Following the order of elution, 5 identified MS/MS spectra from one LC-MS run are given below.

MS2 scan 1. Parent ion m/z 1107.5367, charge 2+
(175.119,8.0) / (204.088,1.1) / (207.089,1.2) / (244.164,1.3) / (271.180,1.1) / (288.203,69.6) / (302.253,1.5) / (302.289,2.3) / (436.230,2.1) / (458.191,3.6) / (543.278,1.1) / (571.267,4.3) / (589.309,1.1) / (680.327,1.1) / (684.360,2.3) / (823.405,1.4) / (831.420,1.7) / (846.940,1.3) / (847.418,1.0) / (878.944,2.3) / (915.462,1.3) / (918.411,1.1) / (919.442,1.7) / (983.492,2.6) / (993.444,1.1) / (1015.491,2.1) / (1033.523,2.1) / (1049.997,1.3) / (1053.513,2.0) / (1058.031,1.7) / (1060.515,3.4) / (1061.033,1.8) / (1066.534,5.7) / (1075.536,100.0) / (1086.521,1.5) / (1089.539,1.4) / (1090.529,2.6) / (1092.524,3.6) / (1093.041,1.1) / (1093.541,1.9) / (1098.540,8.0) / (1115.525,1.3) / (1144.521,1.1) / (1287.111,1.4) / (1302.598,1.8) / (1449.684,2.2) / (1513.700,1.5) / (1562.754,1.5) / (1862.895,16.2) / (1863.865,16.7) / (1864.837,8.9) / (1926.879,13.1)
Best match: SPSGEIIFGGETM[+15.9949]RFWDLR, highly likely, 90%
Calculated mass: 2213.0575 Da
Error: +0.6 ppm
Assigned peaks:
(175.119,8.0) y1 / (204.088,1.1) unassigned / (207.089,1.2) unassigned / (244.164,1.3) unassigned / (271.180,1.1) y2-NH3 / (288.203,69.6) y2 / (302.253,1.5) unassigned / (302.289,2.3) unassigned / (436.230,2.1) unassigned / (458.191,3.6) b5 / (543.278,1.1) a6 / (571.267,4.3) b6 / (589.309,1.1) y4 / (680.327,1.1) unassigned / (684.360,2.3) b7 / (823.405,1.4) unassigned / (831.420,1.7) b8 / (846.940,1.3) y14-CH4SO++ / (847.418,1.0) unassigned / (878.944,2.3) y14++ / (915.462,1.3) unassigned / (918.411,1.1) unassigned / (919.442,1.7) unassigned / (983.492,2.6) y17-CH4SO++ / (993.444,1.1) unassigned / (1015.491,2.1) y17++ / (1033.523,2.1) unassigned / (1049.997,1.3) unassigned / (1053.513,2.0) unassigned / (1058.031,1.7) unassigned / (1060.515,3.4) unassigned / (1061.033,1.8) unassigned / (1066.534,5.7) unassigned / (1075.536,100.0) precursor-CH4SO++ / (1086.521,1.5) unassigned / (1089.539,1.4) unassigned / (1090.529,2.6) unassigned / (1092.524,3.6) unassigned / (1093.041,1.1) unassigned / (1093.541,1.9) unassigned / (1098.540,8.0) precursor-H2O++ / (1115.525,1.3) unassigned / (1144.521,1.1) unassigned / (1287.111,1.4) unassigned / (1302.598,1.8) unassigned / (1449.684,2.2) unassigned / (1513.700,1.5) y12-NH3 / (1562.754,1.5) unassigned / (1862.895,16.2) unassigned / (1863.865,16.7) unassigned / (1864.837,8.9) unassigned / (1926.879,13.1) b17

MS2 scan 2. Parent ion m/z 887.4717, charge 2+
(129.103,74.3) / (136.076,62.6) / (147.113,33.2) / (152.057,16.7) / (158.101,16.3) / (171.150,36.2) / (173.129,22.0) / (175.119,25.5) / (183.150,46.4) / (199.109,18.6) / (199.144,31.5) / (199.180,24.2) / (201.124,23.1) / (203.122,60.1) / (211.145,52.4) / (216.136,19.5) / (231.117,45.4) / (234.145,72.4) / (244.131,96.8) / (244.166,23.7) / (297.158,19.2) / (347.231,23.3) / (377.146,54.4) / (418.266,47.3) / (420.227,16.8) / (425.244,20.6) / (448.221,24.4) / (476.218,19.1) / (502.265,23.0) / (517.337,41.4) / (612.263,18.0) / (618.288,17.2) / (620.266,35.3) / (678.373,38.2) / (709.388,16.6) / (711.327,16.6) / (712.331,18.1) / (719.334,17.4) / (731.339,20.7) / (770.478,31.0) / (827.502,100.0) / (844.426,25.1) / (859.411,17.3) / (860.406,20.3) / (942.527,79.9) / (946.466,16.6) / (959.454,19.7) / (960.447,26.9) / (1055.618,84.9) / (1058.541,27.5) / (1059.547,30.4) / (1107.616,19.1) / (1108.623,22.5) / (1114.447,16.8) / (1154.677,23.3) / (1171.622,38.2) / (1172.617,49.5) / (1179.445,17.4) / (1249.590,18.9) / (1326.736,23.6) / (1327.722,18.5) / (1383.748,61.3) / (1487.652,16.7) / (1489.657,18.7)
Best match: SGVFGGDVLDGPGVVAISK, almost certain, 99%
Calculated mass: 1772.9309 Da
Error: -1.1 ppm
Assigned peaks:
(129.103,74.3) y1-H2O / (136.076,62.6) unassigned / (147.113,33.2) y1 / (152.057,16.7) unassigned / (158.101,16.3) unassigned / (171.150,36.2) unassigned / (173.129,22.0) unassigned / (175.119,25.5) unassigned / (183.150,46.4) unassigned / (199.109,18.6) unassigned / (199.144,31.5) unassigned / (199.180,24.2) unassigned / (201.124,23.1) unassigned / (203.122,60.1) unassigned / (211.145,52.4) unassigned / (216.136,19.5) a3 / (231.117,45.4) unassigned / (234.145,72.4) y2 / (244.131,96.8) b3 / (244.166,23.7) unassigned / (297.158,19.2) unassigned / (347.231,23.3) y3 / (377.146,54.4) internal FGGD / (418.266,47.3) y4 / (420.227,16.8) a5 / (425.244,20.6) unassigned / (448.221,24.4) b5 / (476.218,19.1) unassigned / (502.265,23.0) unassigned / (517.337,41.4) y5 / (612.263,18.0) unassigned / (618.288,17.2) unassigned / (620.266,35.3) b7 / (678.373,38.2) unassigned / (709.388,16.6) unassigned / (711.327,16.6) unassigned / (712.331,18.1) unassigned / (719.334,17.4) b8 / (731.339,20.7) unassigned / (770.478,31.0) y8 / (827.502,100.0) y9 / (844.426,25.1) unassigned / (859.411,17.3) unassigned / (860.406,20.3) unassigned / (942.527,79.9) y10 / (946.466,16.6) unassigned / (959.454,19.7) unassigned / (960.447,26.9) unassigned / (1055.618,84.9) y11 / (1058.541,27.5) unassigned / (1059.547,30.4) unassigned / (1107.616,19.1) unassigned / (1108.623,22.5) unassigned / (1114.447,16.8) unassigned / (1154.677,23.3) y12 / (1171.622,38.2) unassigned / (1172.617,49.5) unassigned / (1179.445,17.4) unassigned / (1249.590,18.9) unassigned / (1326.736,23.6) y14 / (1327.722,18.5) unassigned / (1383.748,61.3) y15 / (1487.652,16.7) unassigned / (1489.657,18.7) unassigned

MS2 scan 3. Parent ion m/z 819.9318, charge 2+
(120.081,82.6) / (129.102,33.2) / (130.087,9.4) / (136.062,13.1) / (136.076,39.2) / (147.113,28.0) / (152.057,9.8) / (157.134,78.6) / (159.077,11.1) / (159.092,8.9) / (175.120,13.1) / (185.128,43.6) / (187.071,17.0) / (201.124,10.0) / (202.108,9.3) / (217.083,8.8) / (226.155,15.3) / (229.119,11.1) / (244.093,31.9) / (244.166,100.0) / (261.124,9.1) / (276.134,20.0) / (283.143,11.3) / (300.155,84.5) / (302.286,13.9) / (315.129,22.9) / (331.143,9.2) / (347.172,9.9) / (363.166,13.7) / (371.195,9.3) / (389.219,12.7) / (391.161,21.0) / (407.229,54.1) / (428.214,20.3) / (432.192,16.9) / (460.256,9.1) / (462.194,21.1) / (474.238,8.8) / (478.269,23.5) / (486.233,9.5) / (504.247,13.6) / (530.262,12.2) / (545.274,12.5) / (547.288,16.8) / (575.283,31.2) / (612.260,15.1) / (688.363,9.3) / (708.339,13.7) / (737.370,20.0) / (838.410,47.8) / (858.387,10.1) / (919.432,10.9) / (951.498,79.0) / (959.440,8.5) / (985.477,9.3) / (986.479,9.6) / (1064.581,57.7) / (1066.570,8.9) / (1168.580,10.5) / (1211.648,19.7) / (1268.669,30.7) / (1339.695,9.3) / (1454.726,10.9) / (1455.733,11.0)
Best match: ALDAGFILTC[+57.0215]VAYPK, almost certain, 99%
Calculated mass: 1637.8487 Da
Error: +0.2 ppm
Assigned peaks:
(120.081,82.6) imm F / (129.102,33.2) y1-H2O / (130.087,9.4) y1-NH3 / (136.062,13.1) unassigned / (136.076,39.2) imm Y / (147.113,28.0) y1 / (152.057,9.8) unassigned / (157.134,78.6) a2 / (159.077,11.1) internal DA-CO / (159.092,8.9) unassigned / (175.120,13.1) unassigned / (185.128,43.6) b2 / (187.071,17.0) internal DA / (201.124,10.0) internal LD-CO / (202.108,9.3) unassigned / (217.083,8.8) unassigned / (226.155,15.3) y2-H2O / (229.119,11.1) internal LD / (244.093,31.9) internal DAG / (244.166,100.0) y2 / (261.124,9.1) internal YP / (276.134,20.0) internal AGF / (283.143,11.3) unassigned / (300.155,84.5) b3 / (302.286,13.9) unassigned / (315.129,22.9) unassigned / (331.143,9.2) internal C[+57.0215]VA / (347.172,9.9) unassigned / (363.166,13.7) unassigned / (371.195,9.3) b4 / (389.219,12.7) y3-H2O / (391.161,21.0) internal DAGF / (407.229,54.1) y3 / (428.214,20.3) b5 / (432.192,16.9) internal TC[+57.0215]VA / (460.256,9.1) y4-H2O / (462.194,21.1) unassigned / (474.238,8.8) internal LTC[+57.0215]V / (478.269,23.5) y4 / (486.233,9.5) unassigned / (504.247,13.6) unassigned / (530.262,12.2) unassigned / (545.274,12.5) unassigned / (547.288,16.8) a6 / (575.283,31.2) b6 / (612.260,15.1) unassigned / (688.363,9.3) b7 / (708.339,13.7) unassigned / (737.370,20.0) y6 / (838.410,47.8) y7 / (858.387,10.1) unassigned / (919.432,10.9) unassigned / (951.498,79.0) y8 / (959.440,8.5) unassigned / (985.477,9.3) unassigned / (986.479,9.6) unassigned / (1064.581,57.7) y9 / (1066.570,8.9) unassigned / (1168.580,10.5) unassigned / (1211.648,19.7) y10 / (1268.669,30.7) y11 / (1339.695,9.3) unassigned / (1454.726,10.9) y13 / (1455.733,11.0) y13 isotope

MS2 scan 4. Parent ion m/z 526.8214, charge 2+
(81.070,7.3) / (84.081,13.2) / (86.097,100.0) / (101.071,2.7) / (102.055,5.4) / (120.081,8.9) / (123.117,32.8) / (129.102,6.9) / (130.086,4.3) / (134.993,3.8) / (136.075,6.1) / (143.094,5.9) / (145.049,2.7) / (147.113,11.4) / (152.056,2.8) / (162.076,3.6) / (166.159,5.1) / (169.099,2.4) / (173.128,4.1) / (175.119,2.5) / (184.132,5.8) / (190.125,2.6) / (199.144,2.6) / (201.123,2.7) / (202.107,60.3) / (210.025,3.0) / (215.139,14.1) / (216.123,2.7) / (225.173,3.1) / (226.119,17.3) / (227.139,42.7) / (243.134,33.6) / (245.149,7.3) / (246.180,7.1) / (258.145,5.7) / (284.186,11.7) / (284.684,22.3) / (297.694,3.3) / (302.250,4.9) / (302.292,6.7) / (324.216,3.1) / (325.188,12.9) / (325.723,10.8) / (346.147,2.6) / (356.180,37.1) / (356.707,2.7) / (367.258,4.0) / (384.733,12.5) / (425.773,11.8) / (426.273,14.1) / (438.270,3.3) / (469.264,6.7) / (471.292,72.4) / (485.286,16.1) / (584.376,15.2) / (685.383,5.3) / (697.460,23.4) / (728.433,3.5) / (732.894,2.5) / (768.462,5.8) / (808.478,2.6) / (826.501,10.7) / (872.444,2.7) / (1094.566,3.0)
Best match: [+42.0106]-ALELLPQVK, almost certain, 99%
Calculated mass: 1051.6277 Da
Error: +0.5 ppm
Assigned peaks:
(81.070,7.3) unassigned / (84.081,13.2) imm K-NH3 / (86.097,100.0) imm L/I / (101.071,2.7) imm Q / (102.055,5.4) imm E / (120.081,8.9) unassigned / (123.117,32.8) unassigned / (129.102,6.9) y1-H2O / (130.086,4.3) y1-NH3 / (134.993,3.8) unassigned / (136.075,6.1) unassigned / (143.094,5.9) unassigned / (145.049,2.7) unassigned / (147.113,11.4) y1 / (152.056,2.8) unassigned / (162.076,3.6) unassigned / (166.159,5.1) unassigned / (169.099,2.4) unassigned / (173.128,4.1) unassigned / (175.119,2.5) unassigned / (184.132,5.8) unassigned / (190.125,2.6) unassigned / (199.144,2.6) a2 / (201.123,2.7) unassigned / (202.107,60.3) unassigned / (210.025,3.0) unassigned / (215.139,14.1) internal LE-CO / (216.123,2.7) unassigned / (225.173,3.1) unassigned / (226.119,17.3) internal PQ / (227.139,42.7) b2 / (243.134,33.6) internal LE / (245.149,7.3) unassigned / (246.180,7.1) y2 / (258.145,5.7) unassigned / (284.186,11.7) unassigned / (284.684,22.3) unassigned / (297.694,3.3) unassigned / (302.250,4.9) unassigned / (302.292,6.7) unassigned / (324.216,3.1) unassigned / (325.188,12.9) internal PQV / (325.723,10.8) unassigned / (346.147,2.6) unassigned / (356.180,37.1) b3 / (356.707,2.7) unassigned / (367.258,4.0) unassigned / (384.733,12.5) unassigned / (425.773,11.8) unassigned / (426.273,14.1) unassigned / (438.270,3.3) internal LPQV / (469.264,6.7) b4 / (471.292,72.4) y4 / (485.286,16.1) unassigned / (584.376,15.2) y5 / (685.383,5.3) unassigned / (697.460,23.4) y6 / (728.433,3.5) unassigned / (732.894,2.5) unassigned / (768.462,5.8) unassigned / (808.478,2.6) unassigned / (826.501,10.7) y7 / (872.444,2.7) unassigned / (1094.566,3.0) unassigned

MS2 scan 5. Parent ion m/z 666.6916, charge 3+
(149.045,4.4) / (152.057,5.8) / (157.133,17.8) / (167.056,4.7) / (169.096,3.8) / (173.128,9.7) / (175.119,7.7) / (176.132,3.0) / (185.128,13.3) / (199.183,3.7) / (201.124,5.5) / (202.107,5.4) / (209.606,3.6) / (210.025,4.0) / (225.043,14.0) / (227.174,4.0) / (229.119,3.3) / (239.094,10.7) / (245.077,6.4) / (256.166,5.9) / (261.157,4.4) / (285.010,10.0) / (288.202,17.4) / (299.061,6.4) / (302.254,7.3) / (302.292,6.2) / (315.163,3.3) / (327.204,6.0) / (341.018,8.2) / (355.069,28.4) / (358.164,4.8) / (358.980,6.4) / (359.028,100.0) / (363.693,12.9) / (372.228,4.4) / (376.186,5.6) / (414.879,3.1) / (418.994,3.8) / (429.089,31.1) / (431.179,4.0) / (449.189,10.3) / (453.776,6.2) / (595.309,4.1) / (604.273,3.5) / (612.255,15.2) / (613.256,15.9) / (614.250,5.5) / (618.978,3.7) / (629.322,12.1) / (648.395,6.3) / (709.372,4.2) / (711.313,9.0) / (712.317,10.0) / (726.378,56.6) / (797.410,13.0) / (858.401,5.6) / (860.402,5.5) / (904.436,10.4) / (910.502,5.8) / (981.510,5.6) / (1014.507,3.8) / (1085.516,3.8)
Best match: ALAASLDDFLALAPPEDLR, almost certain, 99%
Calculated mass: 1997.0470 Da
Error: +3.0 ppm
Assigned peaks:
(149.045,4.4) unassigned / (152.057,5.8) unassigned / (157.133,17.8) a2 / (167.056,4.7) unassigned / (169.096,3.8) unassigned / (173.128,9.7) unassigned / (175.119,7.7) y1 / (176.132,3.0) unassigned / (185.128,13.3) b2 / (199.183,3.7) unassigned / (201.124,5.5) unassigned / (202.107,5.4) unassigned / (209.606,3.6) unassigned / (210.025,4.0) unassigned / (225.043,14.0) unassigned / (227.174,4.0) unassigned / (229.119,3.3) unassigned / (239.094,10.7) unassigned / (245.077,6.4) unassigned / (256.166,5.9) b3 / (261.157,4.4) unassigned / (285.010,10.0) unassigned / (288.202,17.4) y2 / (299.061,6.4) unassigned / (302.254,7.3) unassigned / (302.292,6.2) unassigned / (315.163,3.3) y5++ / (327.204,6.0) b4 / (341.018,8.2) unassigned / (355.069,28.4) unassigned / (358.164,4.8) unassigned / (358.980,6.4) unassigned / (359.028,100.0) unassigned / (363.693,12.9) y6++ / (372.228,4.4) unassigned / (376.186,5.6) internal DFL / (414.879,3.1) unassigned / (418.994,3.8) unassigned / (429.089,31.1) unassigned / (431.179,4.0) internal SLDD / (449.189,10.3) unassigned / (453.776,6.2) unassigned / (595.309,4.1) unassigned / (604.273,3.5) unassigned / (612.255,15.2) unassigned / (613.256,15.9) unassigned / (614.250,5.5) unassigned / (618.978,3.7) unassigned / (629.322,12.1) y5 / (648.395,6.3) unassigned / (709.372,4.2) unassigned / (711.313,9.0) unassigned / (712.317,10.0) unassigned / (726.378,56.6) y6 / (797.410,13.0) y7 / (858.401,5.6) unassigned / (860.402,5.5) unassigned / (904.436,10.4) b9 / (910.502,5.8) y8 / (981.510,5.6) unassigned / (1014.507,3.8) unassigned / (1085.516,3.8) unassigned

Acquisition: The analysed material came from Ectocarpus siliculosus. Recorded for this sample: strain: Ec32; material: histones from isolated nuclei; extract: acid-extracted histones, SDS-PAGE gel band, protease digest. Digestion of the proteins employed trypsin. The peptide ions were fragmented by HCD; the mass spectrometer was Q Exactive HF-X.